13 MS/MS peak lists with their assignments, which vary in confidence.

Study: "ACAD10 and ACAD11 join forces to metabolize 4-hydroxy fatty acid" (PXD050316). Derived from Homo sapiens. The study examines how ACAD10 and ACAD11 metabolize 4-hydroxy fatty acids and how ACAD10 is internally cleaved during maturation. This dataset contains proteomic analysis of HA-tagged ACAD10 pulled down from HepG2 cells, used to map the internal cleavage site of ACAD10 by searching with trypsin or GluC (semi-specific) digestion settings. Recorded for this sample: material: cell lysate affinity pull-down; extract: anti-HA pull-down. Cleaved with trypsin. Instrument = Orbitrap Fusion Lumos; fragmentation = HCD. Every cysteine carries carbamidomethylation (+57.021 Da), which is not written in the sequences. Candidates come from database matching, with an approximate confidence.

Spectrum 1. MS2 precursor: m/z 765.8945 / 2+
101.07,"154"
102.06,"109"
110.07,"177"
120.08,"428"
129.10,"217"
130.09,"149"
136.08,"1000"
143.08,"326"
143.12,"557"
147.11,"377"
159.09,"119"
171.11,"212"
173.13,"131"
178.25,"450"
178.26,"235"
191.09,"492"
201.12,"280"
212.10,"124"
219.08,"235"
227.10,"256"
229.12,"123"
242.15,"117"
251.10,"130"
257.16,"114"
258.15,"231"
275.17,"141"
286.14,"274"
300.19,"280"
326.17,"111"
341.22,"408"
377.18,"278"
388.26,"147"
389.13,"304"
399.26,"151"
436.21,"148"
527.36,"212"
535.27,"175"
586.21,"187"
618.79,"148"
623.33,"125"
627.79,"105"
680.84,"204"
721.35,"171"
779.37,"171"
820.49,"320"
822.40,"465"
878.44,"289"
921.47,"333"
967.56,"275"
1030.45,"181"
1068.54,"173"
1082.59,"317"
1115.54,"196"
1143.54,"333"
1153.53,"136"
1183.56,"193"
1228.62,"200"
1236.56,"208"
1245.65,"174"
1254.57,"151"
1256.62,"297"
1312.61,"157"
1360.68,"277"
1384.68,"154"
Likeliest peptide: GIDYDFPSLILQK, carrying a sodium ion in place of a proton (+21.982 Da) at an undetermined site
Conf.: 90%
Organism: Homo sapiens | Neutral mass: 1529.774 Da
Fragment matches: 101.07 immonium Q, 120.08 immonium F, 129.10 y1-H2O, 130.09 y1-NH3, 136.08 immonium Y, 143.12 a2, 147.11 y1, 171.11 b2, 257.16 y2-H2O, 258.15 a3, 275.17 y2, 286.14 b3, 388.26 y3, 586.21 b5, 623.33 y10++, 680.84 y11++, 1030.45 b9, 1082.59 y9, 1115.54 a10, 1143.54 b10, 1228.62 y10-NH3, 1245.65 y10, 1256.62 b11, 1360.68 y11, 1384.68 b12

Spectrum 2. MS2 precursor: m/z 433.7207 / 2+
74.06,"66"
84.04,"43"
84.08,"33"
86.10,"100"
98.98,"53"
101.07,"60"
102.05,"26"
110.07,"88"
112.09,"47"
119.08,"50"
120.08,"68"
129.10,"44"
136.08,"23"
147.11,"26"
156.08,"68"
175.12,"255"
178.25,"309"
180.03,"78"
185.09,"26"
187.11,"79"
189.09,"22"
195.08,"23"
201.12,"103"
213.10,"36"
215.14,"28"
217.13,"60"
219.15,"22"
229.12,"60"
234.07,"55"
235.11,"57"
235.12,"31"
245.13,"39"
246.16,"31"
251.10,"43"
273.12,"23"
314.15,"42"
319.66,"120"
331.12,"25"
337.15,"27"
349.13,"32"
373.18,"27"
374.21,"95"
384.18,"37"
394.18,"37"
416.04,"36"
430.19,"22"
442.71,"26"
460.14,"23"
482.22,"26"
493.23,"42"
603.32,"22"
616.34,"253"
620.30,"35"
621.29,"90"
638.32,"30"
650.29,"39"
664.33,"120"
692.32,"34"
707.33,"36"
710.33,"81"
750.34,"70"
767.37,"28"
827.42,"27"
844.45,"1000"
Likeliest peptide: VEIEQAR and a sodium ion in place of a proton (+21.982 Da), position not fixed by the fragments
Conf.: 90%
Organism: Homo sapiens | Neutral mass: 865.427 Da
Fragment matches: 84.04 immonium E-H2O, 86.10 immonium L/I, 101.07 immonium Q, 102.05 immonium E, 112.09 immonium R-NH3, 175.12 y1, 201.12 a2, 229.12 b2, 246.16 y2, 319.66 y5++, 374.21 y3, 384.18 y6++, 493.23 b4, 638.32 y5, 664.33 a6, 692.32 b6, 750.34 y6-NH3, 767.37 y6

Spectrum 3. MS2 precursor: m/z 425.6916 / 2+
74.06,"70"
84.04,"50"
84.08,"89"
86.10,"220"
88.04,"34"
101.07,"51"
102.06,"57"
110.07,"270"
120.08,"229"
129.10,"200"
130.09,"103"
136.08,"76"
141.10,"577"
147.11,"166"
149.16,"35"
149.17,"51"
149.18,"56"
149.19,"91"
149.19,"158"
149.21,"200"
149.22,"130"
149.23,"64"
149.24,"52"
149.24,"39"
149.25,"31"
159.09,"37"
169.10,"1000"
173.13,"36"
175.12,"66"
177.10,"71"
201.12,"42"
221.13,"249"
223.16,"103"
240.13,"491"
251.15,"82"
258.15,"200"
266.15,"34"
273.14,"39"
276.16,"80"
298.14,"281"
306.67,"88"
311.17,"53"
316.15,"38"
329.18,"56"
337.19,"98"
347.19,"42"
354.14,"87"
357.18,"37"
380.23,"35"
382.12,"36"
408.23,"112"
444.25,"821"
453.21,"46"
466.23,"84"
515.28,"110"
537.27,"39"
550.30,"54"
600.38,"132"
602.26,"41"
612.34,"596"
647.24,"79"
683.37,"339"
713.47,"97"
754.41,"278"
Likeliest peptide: no reliable match
Neutral mass: 849.369 Da

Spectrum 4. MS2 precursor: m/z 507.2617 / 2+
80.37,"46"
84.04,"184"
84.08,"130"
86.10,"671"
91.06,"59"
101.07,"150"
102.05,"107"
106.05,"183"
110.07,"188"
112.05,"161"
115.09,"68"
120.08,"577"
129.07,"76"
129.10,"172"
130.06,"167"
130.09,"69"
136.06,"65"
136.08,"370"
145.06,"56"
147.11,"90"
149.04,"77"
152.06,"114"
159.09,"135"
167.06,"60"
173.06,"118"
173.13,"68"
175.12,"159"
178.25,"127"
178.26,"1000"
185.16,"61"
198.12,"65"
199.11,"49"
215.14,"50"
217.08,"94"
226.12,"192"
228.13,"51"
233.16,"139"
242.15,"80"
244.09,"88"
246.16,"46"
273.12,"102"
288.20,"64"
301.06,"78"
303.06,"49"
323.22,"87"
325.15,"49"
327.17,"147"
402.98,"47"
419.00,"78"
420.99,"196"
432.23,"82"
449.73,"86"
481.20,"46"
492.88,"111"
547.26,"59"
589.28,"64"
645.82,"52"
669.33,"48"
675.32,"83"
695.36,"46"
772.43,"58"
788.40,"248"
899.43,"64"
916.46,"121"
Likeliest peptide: PQLQDAWR
Conf.: 99%
Formula: C45H68N14O13 | Precursor mass error: -0.2 ppm | Organism: Homo sapiens | Neutral mass: 1012.509 Da
Fragment matches: 84.04 immonium Q-NH3, 86.10 immonium L/I, 101.07 immonium Q, 159.09 immonium W, 175.12 y1, 198.12 a2, 226.12 b2, 432.23 y3, 449.73 y7-H2O++, 547.26 y4, 675.32 y5, 788.40 y6, 899.43 y7-NH3, 916.46 y7

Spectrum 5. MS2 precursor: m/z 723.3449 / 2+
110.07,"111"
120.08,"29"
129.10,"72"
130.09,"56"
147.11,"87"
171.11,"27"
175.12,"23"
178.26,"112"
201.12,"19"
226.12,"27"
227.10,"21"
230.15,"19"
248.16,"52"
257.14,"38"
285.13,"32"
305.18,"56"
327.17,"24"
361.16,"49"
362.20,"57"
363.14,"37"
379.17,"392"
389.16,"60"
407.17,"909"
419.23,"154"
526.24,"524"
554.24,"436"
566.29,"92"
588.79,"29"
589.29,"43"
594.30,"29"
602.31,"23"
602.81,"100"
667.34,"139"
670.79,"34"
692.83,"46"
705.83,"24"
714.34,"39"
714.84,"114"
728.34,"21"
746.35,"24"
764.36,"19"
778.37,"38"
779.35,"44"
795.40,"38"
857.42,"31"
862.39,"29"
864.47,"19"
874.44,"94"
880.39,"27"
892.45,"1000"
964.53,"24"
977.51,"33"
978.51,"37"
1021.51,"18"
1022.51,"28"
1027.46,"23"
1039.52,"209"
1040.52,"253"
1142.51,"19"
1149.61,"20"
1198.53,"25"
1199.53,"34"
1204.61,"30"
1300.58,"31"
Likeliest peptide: MNFKQELNGNTK with a sodium ion in place of a proton (+21.982 Da); the site is not settled
Conf.: 40%
Could also be: something else - 60%
Neutral mass: 1444.675 Da
Fragment matches: 120.08 immonium F, 129.10 y1-H2O, 130.09 y1-NH3, 147.11 y1, 230.15 y2-H2O, 248.16 y2, 362.20 y3, 419.23 y4, 714.34 prec-H2O++, 1027.46 b8, 1198.53 b10, 1199.53 b10 iso1

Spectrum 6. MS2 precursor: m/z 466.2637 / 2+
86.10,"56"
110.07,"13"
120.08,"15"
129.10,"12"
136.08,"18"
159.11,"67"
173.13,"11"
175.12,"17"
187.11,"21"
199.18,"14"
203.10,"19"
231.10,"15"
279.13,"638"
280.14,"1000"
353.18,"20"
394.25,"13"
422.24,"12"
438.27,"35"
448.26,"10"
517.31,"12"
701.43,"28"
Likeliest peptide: TEAITQIR
Conf.: 50%
Could also be: something else - 50%
Neutral mass: 930.513 Da
Fragment matches: 86.10 immonium L/I, 175.12 y1, 203.10 a2, 231.10 b2, 517.31 y4, 701.43 y6

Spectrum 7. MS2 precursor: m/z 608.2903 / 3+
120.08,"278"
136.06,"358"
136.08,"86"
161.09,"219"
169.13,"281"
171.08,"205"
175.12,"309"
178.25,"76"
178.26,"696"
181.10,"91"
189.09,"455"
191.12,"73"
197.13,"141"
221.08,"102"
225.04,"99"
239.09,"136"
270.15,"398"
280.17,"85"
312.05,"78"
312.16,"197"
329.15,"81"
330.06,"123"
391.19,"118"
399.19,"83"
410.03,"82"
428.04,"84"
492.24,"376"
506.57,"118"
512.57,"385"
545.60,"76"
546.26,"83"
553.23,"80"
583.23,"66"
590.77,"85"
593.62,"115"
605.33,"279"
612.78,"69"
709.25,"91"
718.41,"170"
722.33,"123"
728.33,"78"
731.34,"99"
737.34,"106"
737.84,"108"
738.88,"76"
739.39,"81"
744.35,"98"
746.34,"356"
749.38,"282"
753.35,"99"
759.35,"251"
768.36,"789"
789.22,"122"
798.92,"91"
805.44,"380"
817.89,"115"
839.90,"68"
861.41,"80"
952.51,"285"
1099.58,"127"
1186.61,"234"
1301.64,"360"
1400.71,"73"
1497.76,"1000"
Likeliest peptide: no peptide assigned
Neutral mass: 1821.849 Da

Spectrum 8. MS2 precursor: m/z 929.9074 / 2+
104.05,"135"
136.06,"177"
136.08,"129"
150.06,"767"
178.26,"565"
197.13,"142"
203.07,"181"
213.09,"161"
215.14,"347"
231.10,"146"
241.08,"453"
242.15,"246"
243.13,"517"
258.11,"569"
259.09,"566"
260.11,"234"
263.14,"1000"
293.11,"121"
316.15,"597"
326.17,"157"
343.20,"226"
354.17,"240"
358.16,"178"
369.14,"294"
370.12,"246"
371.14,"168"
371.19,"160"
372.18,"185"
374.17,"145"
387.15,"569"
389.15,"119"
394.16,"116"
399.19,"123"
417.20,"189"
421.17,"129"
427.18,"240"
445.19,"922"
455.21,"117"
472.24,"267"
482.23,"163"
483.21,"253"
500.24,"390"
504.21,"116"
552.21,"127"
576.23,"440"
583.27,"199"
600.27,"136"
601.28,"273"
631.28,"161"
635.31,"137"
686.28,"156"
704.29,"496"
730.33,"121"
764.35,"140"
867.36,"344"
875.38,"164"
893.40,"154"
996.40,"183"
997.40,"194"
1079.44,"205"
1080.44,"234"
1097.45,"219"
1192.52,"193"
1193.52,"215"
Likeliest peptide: SDLEMQYETLQEELM
Conf.: 99%
Formula: C78H123N17O31S2 | Precursor mass error: -0.5 ppm | Organism: Homo sapiens | Neutral mass: 1857.800 Da | Termini: one end was not made by the enzyme
Fragment matches: 104.05 immonium M, 136.08 immonium Y, 150.06 y1, 197.13 internal-TL-H2O, 203.07 b2, 213.09 internal-ET-H2O, 215.14 internal-TL, 231.10 internal-ET, 241.08 internal-EE-H2O, 242.15 internal-LQ, 243.13 internal-LE, 258.11 internal-QE, 259.09 internal-EE, 260.11 internal-MQ, 263.14 y2, 293.11 internal-YE, 316.15 b3, 343.20 internal-TLQ, 354.17 internal-EEL-H2O, 358.16 internal-DLE, 369.14 internal-QEE-H2O, 371.14 internal-EMQ-H2O, 371.19 internal-LQE, 372.18 internal-EEL, 374.17 y3-H2O, 387.15 internal-QEE, 389.15 internal-EMQ, 394.16 internal-YET, 417.20 a4, 421.17 internal-QYE, 427.18 b4-H2O, 445.19 b4, 472.24 internal-ETLQ, 500.24 internal-LQEE, 552.21 internal-EMQY, 576.23 b5, 631.28 y5-H2O, 686.28 b6-H2O, 704.29 b6, 867.36 b7, 996.40 b8, 997.40 b8 iso1, 1079.44 b9-H2O, 1080.44 b9-H2O iso1, 1097.45 b9, 1192.52 b10-H2O, 1193.52 b10-H2O iso1

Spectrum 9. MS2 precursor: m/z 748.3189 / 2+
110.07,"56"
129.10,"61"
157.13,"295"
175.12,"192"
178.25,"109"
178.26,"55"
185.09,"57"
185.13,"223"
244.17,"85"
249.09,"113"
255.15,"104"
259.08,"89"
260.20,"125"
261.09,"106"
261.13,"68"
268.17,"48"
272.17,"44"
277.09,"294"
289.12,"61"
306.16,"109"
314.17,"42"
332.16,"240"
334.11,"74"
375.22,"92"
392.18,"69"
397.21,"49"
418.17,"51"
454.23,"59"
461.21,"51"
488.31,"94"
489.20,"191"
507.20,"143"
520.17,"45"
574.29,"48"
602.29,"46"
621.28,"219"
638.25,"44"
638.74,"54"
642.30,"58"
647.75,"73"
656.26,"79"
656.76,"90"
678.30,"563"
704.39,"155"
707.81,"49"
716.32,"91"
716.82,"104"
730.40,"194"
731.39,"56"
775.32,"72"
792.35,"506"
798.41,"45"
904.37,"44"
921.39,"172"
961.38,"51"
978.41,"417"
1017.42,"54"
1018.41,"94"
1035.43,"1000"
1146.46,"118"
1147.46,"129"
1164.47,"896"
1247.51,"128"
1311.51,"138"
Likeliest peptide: ALM(+15.99)EGGENGPW(+31.99)MR
Conf.: 85%
Could also be: something else - 15%
Formula: C61H94N18O22S2 | Precursor mass error: +0.1 ppm | Organism: Homo sapiens | Neutral mass: 1494.623 Da
Fragment matches: 157.13 a2, 175.12 y1, 185.13 b2, 249.09 internal-M(+15.99)E-CO, 259.08 internal-M(+15.99)E-H2O, 261.13 internal-LM(+15.99), 268.17 b3-CH4SO, 277.09 internal-M(+15.99)E, 306.16 y2, 332.16 b3, 334.11 internal-M(+15.99)EG, 397.21 b4-CH4SO, 454.23 b5-CH4SO, 461.21 b4, 507.20 y3-NH3, 621.28 y4, 647.75 y11-NH3++, 656.26 y11++, 656.76 y11++ iso1, 678.30 y5, 716.32 prec-CH4SO++, 716.82 prec-CH4SO++ iso1, 775.32 y6-NH3, 792.35 y6, 904.37 y7-NH3, 921.39 y7, 961.38 y8-NH3, 978.41 y8, 1017.42 y9-H2O, 1018.41 y9-NH3, 1035.43 y9, 1146.46 y10-H2O, 1147.46 y10-NH3, 1164.47 y10, 1247.51 y11-CH4SO, 1311.51 y11

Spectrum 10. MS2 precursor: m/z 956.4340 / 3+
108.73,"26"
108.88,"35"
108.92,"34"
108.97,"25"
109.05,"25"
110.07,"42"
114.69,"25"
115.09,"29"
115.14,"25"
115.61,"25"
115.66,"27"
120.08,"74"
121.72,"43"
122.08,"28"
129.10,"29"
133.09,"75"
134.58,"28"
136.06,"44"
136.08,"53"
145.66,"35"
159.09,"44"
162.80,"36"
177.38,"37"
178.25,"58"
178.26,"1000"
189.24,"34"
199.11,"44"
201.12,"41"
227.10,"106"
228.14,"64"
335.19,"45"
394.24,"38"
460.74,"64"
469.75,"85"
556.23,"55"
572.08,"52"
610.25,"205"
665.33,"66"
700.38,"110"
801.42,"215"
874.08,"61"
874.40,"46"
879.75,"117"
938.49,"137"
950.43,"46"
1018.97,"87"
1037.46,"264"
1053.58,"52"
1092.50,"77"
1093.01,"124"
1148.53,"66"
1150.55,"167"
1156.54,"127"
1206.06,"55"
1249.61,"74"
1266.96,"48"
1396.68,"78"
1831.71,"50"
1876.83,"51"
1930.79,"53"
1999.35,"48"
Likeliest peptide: DDPEVQFSWFVDDVEVHTAQTQPR with a sodium ion in place of a proton (+21.982 Da) (unlocalised)
Conf.: 40%
Could also be: something else - 60%
Neutral mass: 2866.280 Da
Fragment matches: 110.07 immonium H, 120.08 immonium F, 159.09 immonium W, 460.74 y8-H2O++, 469.75 y8++, 556.23 b5, 700.38 y6, 801.42 y7, 879.75 y22+++, 938.49 y8, 950.43 prec-H2O+++, 1018.97 y17++, 1092.50 y18++, 1093.01 y18++ iso1, 1156.54 y19++, 1206.06 y20++

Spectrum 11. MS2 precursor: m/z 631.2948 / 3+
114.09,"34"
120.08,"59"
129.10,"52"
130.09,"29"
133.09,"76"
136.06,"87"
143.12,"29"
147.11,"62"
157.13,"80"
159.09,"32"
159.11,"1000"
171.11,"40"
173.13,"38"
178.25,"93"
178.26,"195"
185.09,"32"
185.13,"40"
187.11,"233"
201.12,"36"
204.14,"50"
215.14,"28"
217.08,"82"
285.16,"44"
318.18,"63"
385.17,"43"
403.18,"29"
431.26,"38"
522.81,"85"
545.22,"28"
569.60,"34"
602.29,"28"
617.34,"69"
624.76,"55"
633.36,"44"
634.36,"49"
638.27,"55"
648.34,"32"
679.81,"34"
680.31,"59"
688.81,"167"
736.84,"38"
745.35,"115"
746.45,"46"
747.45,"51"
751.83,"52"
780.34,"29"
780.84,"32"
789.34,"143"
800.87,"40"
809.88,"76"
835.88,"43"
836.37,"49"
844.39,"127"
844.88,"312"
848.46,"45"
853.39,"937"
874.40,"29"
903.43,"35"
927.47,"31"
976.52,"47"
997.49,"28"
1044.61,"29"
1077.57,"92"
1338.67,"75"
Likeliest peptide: no peptide assigned
Neutral mass: 1890.863 Da

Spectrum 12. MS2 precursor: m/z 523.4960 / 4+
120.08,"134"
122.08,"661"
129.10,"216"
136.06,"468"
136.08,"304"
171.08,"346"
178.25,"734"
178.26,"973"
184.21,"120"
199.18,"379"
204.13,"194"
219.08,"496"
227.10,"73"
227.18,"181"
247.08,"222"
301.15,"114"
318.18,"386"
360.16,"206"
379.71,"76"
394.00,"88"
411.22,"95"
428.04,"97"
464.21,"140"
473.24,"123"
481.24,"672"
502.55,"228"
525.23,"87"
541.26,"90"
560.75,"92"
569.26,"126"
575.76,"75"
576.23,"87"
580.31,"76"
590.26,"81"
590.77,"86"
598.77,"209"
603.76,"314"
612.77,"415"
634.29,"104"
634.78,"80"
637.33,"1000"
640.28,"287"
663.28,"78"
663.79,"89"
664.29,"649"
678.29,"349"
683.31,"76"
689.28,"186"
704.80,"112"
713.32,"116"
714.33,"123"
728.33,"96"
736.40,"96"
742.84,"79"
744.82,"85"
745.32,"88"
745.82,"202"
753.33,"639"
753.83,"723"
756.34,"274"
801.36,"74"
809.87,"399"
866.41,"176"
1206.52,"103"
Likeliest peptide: unassigned
Neutral mass: 2089.955 Da

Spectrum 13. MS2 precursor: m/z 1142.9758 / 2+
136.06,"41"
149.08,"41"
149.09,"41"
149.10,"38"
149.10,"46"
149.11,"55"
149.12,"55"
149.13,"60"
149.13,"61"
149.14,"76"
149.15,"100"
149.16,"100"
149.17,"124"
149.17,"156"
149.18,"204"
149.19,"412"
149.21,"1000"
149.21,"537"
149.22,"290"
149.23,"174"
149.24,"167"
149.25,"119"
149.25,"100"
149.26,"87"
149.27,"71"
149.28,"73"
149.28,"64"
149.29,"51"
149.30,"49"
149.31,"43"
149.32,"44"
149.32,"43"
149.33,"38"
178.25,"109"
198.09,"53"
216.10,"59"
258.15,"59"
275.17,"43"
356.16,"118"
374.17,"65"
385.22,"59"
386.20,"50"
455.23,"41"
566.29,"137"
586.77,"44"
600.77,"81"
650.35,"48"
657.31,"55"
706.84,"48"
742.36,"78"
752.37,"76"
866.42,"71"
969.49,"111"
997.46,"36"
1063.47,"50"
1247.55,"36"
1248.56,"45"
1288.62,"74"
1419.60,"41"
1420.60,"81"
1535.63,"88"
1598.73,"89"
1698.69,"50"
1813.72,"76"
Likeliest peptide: ASQSVDYDGDSYMNWYQQK
Conf.: 90%
Formula: C99H137N25O36S | Precursor mass error: -0.4 ppm | Neutral mass: 2283.937 Da
Fragment matches: 258.15 y2-NH3, 275.17 y2, 356.16 b4-H2O, 374.17 b4, 385.22 y3-H2O, 386.20 y3-NH3, 455.23 b5-H2O, 566.29 y4, 752.37 y5, 866.42 y6, 997.46 y7, 1247.55 y9, 1248.56 y9 iso1, 1419.60 y11